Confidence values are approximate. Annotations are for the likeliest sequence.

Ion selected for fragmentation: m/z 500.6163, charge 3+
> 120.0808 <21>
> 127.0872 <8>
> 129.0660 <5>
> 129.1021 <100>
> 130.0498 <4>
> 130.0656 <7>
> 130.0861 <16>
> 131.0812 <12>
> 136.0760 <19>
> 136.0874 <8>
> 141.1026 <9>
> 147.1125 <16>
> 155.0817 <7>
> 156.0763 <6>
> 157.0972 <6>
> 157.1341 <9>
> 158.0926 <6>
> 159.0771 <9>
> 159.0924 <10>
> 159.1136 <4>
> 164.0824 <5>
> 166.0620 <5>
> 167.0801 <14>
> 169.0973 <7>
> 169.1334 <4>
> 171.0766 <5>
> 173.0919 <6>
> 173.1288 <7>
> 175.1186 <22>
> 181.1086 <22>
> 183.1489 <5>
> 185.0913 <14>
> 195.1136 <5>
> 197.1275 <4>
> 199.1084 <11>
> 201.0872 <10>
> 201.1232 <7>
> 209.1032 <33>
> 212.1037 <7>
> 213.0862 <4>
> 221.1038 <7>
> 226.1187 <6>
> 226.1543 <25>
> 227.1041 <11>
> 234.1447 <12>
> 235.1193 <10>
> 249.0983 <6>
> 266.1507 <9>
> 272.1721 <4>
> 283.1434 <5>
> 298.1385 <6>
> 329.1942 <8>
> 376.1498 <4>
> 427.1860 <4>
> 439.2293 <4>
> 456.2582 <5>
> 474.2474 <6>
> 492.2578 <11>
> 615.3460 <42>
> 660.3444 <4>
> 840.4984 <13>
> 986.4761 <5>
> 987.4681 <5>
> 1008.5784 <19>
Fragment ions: 158.0926 (y1-NH3+), 175.1186 (y1+), 181.1086 (a2+), 209.1032 (b2+), 266.1507 (internal PAP), 474.2474 (b5-H2O+), 492.2578 (b5+), 615.3460 (y5+), 660.3444 (b7+), 840.4984 (y7+), 1008.5784 (y9+)
Sequences that fit:
1. HAPSVPAPKPLTER, 75%
2. none of these, 25%

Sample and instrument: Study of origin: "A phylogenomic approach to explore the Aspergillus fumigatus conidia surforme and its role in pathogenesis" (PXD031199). The sample: material: conidial surface peptides (trypsin shaving); medium: potato dextrose agar. Digestion protease: trypsin. Instrument = Q Exactive HF.